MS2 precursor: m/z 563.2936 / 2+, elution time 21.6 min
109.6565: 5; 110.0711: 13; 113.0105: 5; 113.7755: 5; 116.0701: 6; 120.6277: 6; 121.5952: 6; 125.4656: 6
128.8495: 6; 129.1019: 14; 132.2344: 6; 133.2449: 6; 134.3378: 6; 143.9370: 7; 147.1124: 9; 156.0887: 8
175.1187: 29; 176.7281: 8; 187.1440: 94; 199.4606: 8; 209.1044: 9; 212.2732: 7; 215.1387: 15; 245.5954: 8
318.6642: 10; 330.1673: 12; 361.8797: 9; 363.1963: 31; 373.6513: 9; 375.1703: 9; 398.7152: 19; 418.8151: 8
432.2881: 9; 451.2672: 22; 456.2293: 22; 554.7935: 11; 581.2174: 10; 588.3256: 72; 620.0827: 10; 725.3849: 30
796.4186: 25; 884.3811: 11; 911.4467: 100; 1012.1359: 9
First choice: TIDAHHYLR
Probability: 99%
Alternative assignments: none
Molecular formula: C50H76N16O14
Error: -0.0 ppm
Explained intensity: 67%
Bonds covered: 6 of 8
Protein match: RagB/SusD domain protein (Fjoh_3881, A5FD24)
Protein positions: 613-621
Taxon: Flavobacterium johnsoniae
Observed mass: 1124.573 Da
Order not shown by the fragments: T1-I2, Y7-L8
Annotation:
911.4467  y7
187.1440  a2
588.3256  y4
363.1963  y5^2
725.3849  y5
175.1187  y1
796.4186  y6
451.2672  y3
456.2293  y7^2
398.7152  y6^2
215.1387  b2
110.0711  imm H
330.1673  b3
209.1044  int AH

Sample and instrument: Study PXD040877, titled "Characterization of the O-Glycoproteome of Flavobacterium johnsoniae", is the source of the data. The sample material stems from Flavobacterium johnsoniae UW101. The sample: strain: UW101; extract: SDS-PAGE gel bands, trypsin digest. Digestion enzyme: trypsin. The peptides were measured on Orbitrap Fusion Lumos.